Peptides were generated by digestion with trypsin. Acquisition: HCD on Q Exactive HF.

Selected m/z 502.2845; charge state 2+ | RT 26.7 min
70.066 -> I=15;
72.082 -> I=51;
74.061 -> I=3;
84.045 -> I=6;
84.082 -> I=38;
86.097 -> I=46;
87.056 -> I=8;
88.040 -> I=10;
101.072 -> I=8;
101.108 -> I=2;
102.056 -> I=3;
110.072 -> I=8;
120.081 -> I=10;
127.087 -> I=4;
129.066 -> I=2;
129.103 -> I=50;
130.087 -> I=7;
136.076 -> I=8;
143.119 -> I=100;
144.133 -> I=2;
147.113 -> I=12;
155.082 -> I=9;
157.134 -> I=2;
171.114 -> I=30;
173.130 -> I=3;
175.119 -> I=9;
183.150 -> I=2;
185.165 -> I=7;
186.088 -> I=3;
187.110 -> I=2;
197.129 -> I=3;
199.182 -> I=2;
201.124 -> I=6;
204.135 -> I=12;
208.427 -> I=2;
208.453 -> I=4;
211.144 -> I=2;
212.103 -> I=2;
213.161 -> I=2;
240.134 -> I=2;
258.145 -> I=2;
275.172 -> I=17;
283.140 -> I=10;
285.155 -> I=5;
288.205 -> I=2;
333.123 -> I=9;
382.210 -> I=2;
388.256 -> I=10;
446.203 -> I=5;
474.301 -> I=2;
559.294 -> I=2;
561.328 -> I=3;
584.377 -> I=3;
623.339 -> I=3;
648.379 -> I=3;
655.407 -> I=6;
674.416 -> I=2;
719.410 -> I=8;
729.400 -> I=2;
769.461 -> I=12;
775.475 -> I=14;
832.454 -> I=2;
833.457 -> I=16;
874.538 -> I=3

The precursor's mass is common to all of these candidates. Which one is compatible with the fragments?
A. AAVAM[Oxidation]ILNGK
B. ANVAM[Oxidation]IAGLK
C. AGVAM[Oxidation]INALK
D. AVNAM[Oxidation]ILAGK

Answer: D
The b and y ions that match come to 2 for A, 6 for B, 4 for C and 10 for D.

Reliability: firm, 99%
Fragment ions: 72.082: immonium V; 84.082: immonium K-17; 86.097: immonium L/I; 87.056: immonium N; 101.072: int AG-28; 101.108: immonium K; 129.066: int AG; 129.103: y(1)-18; 130.087: y(1)-17; 143.119: a(2); 147.113: y(1); 171.114: b(2); 186.088: int NA; 187.110: y(2)-17; 204.135: y(2); 258.145: y(3)-17; 275.172: y(3); 285.155: b(3); 333.123: int NAM[Oxidation]; 388.256: y(4); 584.377: y(6)-64; 648.379: y(6); 719.410: y(7); 729.400: b(7); 769.461: y(8)-64; 833.457: y(8)